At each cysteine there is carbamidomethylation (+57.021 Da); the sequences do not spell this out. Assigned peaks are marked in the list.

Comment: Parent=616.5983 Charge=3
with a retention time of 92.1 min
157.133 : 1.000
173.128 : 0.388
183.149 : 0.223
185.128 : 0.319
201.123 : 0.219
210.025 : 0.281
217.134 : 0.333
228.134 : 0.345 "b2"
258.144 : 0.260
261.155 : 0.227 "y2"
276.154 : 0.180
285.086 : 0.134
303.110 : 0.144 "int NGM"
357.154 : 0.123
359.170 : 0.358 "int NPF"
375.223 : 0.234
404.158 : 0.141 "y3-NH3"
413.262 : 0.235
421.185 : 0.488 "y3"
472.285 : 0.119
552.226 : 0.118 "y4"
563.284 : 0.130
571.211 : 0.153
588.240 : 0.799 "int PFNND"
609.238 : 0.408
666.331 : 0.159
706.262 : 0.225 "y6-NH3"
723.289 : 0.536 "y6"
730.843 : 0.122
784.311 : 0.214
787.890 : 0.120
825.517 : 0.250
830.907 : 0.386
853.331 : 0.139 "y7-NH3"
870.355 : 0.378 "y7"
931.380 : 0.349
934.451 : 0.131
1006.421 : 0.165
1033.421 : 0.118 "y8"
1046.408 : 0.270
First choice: INPFNNDYFNGMCNK
Assignment confidence: 99%
Modified residues: only the fixed ones; Monoisotopic mass: 1846.7767 Da; Precursor mass error: -2.0 ppm; Backbone bonds with an ion: 7 of 14; From protein: Complement component C9 (c9, A0A1S3LT49); Protein positions: 174-188; Organism: Salmo salar; Measured neutral mass: 1846.773 Da

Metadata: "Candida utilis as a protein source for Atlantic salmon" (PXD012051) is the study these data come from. Sample from Salmo salar. Conditions of this sample: material: blood plasma. enzyme=trypsin. The instrument in this experiment was Q Exactive.